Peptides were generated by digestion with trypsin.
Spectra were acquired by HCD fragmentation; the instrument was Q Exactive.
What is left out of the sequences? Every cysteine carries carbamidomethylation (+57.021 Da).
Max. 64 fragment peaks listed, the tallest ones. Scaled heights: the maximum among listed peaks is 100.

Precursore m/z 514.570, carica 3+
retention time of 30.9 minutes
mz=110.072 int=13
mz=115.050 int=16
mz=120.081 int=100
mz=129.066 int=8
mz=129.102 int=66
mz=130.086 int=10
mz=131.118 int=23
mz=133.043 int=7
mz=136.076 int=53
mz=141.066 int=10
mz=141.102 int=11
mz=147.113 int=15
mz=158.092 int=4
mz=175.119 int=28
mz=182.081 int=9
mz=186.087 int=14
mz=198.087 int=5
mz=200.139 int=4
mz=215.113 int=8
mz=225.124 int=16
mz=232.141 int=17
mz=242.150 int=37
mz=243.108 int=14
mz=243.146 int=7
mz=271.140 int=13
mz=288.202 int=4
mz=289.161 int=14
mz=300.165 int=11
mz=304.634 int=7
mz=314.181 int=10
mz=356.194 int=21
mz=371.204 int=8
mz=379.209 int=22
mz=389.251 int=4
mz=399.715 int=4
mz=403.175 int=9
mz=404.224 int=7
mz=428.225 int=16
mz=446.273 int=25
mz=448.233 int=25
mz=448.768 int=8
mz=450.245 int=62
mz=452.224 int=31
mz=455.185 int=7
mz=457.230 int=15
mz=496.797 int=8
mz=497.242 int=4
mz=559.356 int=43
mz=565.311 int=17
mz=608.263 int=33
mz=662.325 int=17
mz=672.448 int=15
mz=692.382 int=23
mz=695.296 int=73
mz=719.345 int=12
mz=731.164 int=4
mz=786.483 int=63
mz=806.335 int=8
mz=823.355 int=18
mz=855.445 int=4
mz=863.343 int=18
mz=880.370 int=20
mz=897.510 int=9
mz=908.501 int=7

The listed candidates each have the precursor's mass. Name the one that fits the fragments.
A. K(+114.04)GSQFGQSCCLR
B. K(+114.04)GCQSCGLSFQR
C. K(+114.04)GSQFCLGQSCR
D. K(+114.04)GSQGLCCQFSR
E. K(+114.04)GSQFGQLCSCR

Choice A (K(+114.04)GSQFGQSCCLR).

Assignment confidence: confident, 99%
Ions assigned: {"y1 +R": 175.119, "y2 +L": 288.202, "y3 +C": 448.233, "y4 +C": 608.263, "y4 2+": 304.634, "y5 +S": 695.296, "y6 +Q": 823.355, "y7 +G": 880.370, "b2 +K(+114.04)G": 300.165, "b5 +SQF": 662.325, "b6 +G": 719.345, "y1-NH3": 158.092, "y6-H2O 2+": 403.175, "y7-NH3": 863.343, "b4-H2O": 497.242, "Imm-F": 120.081, "Imm-C(cam)": 133.043}